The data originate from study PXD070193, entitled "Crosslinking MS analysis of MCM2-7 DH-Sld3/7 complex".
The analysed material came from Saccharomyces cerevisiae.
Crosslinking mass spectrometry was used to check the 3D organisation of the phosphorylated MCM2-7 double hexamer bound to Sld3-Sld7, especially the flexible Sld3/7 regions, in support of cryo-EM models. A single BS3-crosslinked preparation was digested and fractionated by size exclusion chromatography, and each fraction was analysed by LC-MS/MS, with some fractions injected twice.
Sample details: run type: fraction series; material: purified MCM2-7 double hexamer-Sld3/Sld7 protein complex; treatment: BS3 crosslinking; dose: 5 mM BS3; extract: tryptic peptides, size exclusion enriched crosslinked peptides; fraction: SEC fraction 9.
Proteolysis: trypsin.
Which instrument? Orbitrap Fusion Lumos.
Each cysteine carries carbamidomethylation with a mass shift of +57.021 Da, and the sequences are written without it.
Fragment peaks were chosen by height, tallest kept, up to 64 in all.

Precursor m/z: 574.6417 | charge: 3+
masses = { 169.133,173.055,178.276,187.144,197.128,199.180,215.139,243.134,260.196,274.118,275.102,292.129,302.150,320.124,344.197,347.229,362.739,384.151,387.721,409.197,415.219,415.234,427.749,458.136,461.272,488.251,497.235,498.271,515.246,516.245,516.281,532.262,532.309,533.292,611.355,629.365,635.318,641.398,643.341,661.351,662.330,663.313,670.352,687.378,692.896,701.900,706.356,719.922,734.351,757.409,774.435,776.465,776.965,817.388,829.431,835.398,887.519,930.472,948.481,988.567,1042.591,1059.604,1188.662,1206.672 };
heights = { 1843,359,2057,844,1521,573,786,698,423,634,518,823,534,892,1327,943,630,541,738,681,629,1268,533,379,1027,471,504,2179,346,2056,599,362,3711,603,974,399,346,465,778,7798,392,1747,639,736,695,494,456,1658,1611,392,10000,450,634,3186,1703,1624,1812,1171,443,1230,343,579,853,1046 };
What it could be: {"N[+0.9840]GFPVFATIIEANSIK": 0.98}
Modified residues: deamidation on N1; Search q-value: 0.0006; Source protein: DNA replication licensing factor MCM2 (MCM2, P29469); Position in protein: 442-457; Organism: Saccharomyces cerevisiae; Neutral mass: 1720.903 Da; Residues whose order the peaks leave open: N1-G2, P4-V5, I15-K16
What each peak is: 774.435 y7, 661.351 y6, 532.309 y5, 817.388 b8-H2O, 516.245 b5, 169.133 internal-PV-CO, 887.519 y8, 663.313 b6, 835.398 b8, 734.351 b7, 197.128 internal-PV, 344.197 internal-FPV, 415.234 internal-PVFA, 988.567 y9, 930.472 b9-H2O, 1206.672 y11, 461.272 y4, 347.229 y3, 320.124 b3, 1188.662 y11-H2O, 187.144 internal-TI-CO, 292.129 a3, 215.139 internal-TI, 643.341 y6-H2O, 387.721 y7++, 243.134 internal-IE, 692.896 y13-H2O++, 516.281 internal-PVFAT, 1059.604 y10, 302.150 internal-GFP, 701.900 y13++, 488.251 a5, 706.356 a7, 948.481 b9, 260.196 y2, 629.365 internal-PVFATI, 757.409 y7-NH3, 173.055 b2, 635.318 a6